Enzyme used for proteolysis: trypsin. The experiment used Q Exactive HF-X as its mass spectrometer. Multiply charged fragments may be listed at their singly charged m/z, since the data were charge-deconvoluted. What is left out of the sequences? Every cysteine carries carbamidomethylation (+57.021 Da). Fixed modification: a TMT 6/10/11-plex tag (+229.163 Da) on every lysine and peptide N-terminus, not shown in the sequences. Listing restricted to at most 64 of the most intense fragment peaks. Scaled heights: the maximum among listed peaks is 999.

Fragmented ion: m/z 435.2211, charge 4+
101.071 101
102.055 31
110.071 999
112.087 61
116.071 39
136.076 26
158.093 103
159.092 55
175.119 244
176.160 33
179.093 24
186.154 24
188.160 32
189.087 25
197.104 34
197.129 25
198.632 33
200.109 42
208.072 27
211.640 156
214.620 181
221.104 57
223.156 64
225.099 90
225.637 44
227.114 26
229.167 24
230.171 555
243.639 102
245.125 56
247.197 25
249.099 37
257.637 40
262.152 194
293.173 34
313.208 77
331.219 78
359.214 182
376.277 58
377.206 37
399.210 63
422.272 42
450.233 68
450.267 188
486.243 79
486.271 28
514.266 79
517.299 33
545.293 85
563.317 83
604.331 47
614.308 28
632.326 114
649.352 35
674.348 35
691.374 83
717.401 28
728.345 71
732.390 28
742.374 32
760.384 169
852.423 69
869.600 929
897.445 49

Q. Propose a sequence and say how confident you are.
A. EWSQHINGASHSR [confident, 99%]

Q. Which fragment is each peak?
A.
175.119,y1
262.152,y2
399.210,y3
200.109,y3(2+)
486.243,y4
614.308,y6
728.345,y7
359.214,b1
545.293,b2
632.326,b3
760.384,b4
897.445,b5
158.093,y1-NH3
245.125,y2-NH3
742.374,b4-H2O
331.219,a1
517.299,a2
604.331,a3
732.390,a4
197.104,int. SH-CO
225.099,int. SH
101.071,immonium Q
102.055,immonium E
110.071,immonium H
112.087,immonium R-NH3
159.092,immonium W
230.171,cleaved tag

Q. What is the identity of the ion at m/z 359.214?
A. m/z 359.214 is b1: the first residue (E), charge 1+.

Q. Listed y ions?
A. y1, y2, y3, y4, y6 and y7.

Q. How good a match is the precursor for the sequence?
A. Expected m/z 435.2209; deviation +0.4 ppm.

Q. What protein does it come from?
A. Matrin-3 (MATR3, P43243), residues 305 to 317.